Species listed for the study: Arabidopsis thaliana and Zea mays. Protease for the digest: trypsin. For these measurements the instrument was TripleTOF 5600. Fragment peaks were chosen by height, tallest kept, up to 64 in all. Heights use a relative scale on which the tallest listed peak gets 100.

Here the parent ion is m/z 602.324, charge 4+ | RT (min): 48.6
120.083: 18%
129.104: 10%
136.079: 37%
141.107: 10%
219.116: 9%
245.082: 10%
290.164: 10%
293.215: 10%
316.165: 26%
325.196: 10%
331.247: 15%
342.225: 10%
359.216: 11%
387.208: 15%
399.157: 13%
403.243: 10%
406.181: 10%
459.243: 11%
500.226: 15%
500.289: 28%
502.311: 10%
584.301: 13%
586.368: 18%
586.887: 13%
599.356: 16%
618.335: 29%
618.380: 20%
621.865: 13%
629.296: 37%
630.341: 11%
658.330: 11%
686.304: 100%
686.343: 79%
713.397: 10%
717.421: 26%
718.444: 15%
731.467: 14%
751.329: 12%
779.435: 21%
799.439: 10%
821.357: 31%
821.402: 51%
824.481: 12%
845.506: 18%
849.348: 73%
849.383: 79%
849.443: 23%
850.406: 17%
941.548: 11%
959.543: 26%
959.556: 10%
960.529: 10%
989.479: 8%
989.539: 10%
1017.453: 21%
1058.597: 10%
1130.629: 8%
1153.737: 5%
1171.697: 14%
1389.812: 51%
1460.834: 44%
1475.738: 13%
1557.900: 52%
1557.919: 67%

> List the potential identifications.
VRDEEGYPAFALVNKVTGEALK
Estimated probability: 99%

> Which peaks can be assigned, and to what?
686.304 → b6
849.383 → b7
1557.900 → y15
1389.812 → y13
1460.834 → y14
629.296 → b5
618.335 → y6
500.289 → y5-NH3
316.165 → int(PAF)
717.421 → y7
1017.453 → b9
779.435 → y15²⁺
120.083 → b2-NH3²⁺
845.506 → y8
586.368 → y11²⁺
599.356 → int(PAFALV)
387.208 → int(PAFA)
500.226 → b9-H2O²⁺
1171.697 → y11
621.865 → y12²⁺
941.548 → y9-H2O
359.216 → y7²⁺
129.104 → y1-H2O
959.556 → y9
1058.597 → y10
219.116 → int(AF)
989.479 → a9
1130.629 → b21²⁺
1153.737 → y11-H2O

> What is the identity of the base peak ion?
m/z 686.304 is assigned as b6, that is, the first 6 residues (VRDEEG), charge 1+.

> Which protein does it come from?
Hydroxyproline-rich glycoprotein family protein (ZEAMMB73_Zm00001d022421, A0A1D6IMH7, Zea mays), residues 232 to 253 (not unique: other genes encoding it, 3).